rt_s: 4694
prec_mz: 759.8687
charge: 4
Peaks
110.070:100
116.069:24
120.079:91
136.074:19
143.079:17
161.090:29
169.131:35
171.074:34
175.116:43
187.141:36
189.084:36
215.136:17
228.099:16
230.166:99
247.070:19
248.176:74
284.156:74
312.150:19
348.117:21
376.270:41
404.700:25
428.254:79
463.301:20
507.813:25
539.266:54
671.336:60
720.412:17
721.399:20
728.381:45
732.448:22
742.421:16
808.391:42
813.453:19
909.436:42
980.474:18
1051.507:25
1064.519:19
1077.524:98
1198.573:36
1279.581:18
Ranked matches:
#1 STLMDTLFNTK[TMT6plex]FESDPATHNEPGVR (90%)
Formula: C129[13C]4H207N34[15N]O44S | Calculated monoisotopic mass: 3035.4861 Da | Intensity explained: 68% | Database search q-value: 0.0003 | Measured neutral mass: 3035.446 Da | Residues the ladder does not order: S1-T2, L3-E13, S14-D15, N20-E21, P22-V24
Annotated peaks: {"imm H": 110.070, "imm F": 120.079, "a2": 161.090, "b2-H2O": 171.074, "y1": 175.116, "internal-TL-CO": 187.141, "b2": 189.084, "internal-TL": 215.136, "cleaved tag": 230.166, "internal-MD": 247.070, "b3-H2O": 284.156, "internal-MDT": 348.117, "y7(2+)": 404.700, "y4": 428.254, "y10(2+)": 539.266, "y6": 671.336, "internal-FNTK[TMT6plex]": 720.412, "internal-K[TMT6plex]FES": 721.399, "y7": 808.391, "y9": 980.474, "b17(2+)": 1064.519, "y10": 1077.524, "y12": 1279.581}

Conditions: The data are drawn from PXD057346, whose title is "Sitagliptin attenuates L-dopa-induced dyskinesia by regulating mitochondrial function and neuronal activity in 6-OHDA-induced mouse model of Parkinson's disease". The sample material stems from Mus musculus. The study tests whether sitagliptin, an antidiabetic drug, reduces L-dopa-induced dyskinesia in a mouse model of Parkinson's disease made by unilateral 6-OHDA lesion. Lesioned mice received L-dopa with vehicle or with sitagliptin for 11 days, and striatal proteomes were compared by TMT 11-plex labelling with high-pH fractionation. Recorded for this sample: run type: fraction series; material: striatum; mixed conditions: vehicle + L-dopa and sitagliptin + L-dopa; fraction: fraction 03. Proteolytic enzyme: trypsin. Instrument and fragmentation method: Orbitrap Exploris 240, HCD.